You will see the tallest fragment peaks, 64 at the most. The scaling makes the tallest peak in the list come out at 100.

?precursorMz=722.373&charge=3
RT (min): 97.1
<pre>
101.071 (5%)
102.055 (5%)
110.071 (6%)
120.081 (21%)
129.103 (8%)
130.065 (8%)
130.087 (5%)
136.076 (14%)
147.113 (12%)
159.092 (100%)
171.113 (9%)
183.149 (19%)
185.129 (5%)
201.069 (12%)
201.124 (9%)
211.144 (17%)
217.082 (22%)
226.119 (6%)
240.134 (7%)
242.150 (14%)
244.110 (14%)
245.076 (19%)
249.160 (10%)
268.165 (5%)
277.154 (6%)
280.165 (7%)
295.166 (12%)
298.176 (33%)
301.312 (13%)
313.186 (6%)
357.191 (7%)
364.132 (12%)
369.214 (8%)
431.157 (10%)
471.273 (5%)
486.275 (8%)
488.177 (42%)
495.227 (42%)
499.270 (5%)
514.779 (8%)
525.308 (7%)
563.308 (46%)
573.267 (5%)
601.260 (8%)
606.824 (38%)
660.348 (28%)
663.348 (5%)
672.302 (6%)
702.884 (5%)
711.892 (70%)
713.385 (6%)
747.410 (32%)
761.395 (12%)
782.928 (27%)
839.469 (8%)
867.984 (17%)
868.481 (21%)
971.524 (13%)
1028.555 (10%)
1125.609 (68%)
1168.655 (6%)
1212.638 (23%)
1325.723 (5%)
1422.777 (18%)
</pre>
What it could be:
- DEWGLAAPISPGPLTPMREK - 0.99
Elemental formula: C97H153N25O29S; Theoretical neutral mass: 2164.0987 Da; Explained intensity: 80%; Source protein: Microtubule-associated protein 2 (Map2, P20357); Location: 274-293; Protein's organism: Mus musculus; Residues whose order the peaks leave open: D1-E2, P13-L14, P16-E19
Annotated peaks: 102.055 (E immonium); 129.103 (y1-H2O); 130.087 (y1-NH3); 147.113 (y1); 159.092 (W immonium); 171.113 (int. GL); 183.149 (int. PI-CO); 185.129 (int. LA); 201.124 (int. IS); 211.144 (int. PI); 217.082 (a2); 240.134 (int. AAP); 242.150 (int. GLA); 244.110 (int. WG); 245.076 (b2); 268.165 (int. GPL); 280.165 (int. PIS-H2O); 298.176 (int. PIS); 313.186 (int. GLAA); 357.191 (int. WGL); 369.214 (int. APIS); 431.157 (b3); 486.275 (y8++); 488.177 (b4); 514.779 (y9++); 563.308 (y10++); 573.267 (a5); 601.260 (b5); 606.824 (y11++); 660.348 (y5); 672.302 (b6); 702.884 (y13-H2O++); 711.892 (y13++); 747.410 (y14++); 761.395 (y6); 782.928 (y15++); 839.469 (y16++); 867.984 (y17++); 868.481 (y17++ isotope); 1028.555 (y9); 1125.609 (y10); 1212.638 (y11); 1325.723 (y12); 1422.777 (y13)

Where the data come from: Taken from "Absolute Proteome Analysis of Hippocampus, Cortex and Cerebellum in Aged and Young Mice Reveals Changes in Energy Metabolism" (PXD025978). Sample: Mus musculus. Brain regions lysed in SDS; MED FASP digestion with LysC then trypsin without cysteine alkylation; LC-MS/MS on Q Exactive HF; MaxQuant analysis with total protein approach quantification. Conditions of this sample: strain: C57BL/10J; extract: SDS lysate, MED FASP LysC and trypsin digest. Proteolysis: trypsin. The instrument in this experiment was Q Exactive HF; ions were fragmented by HCD.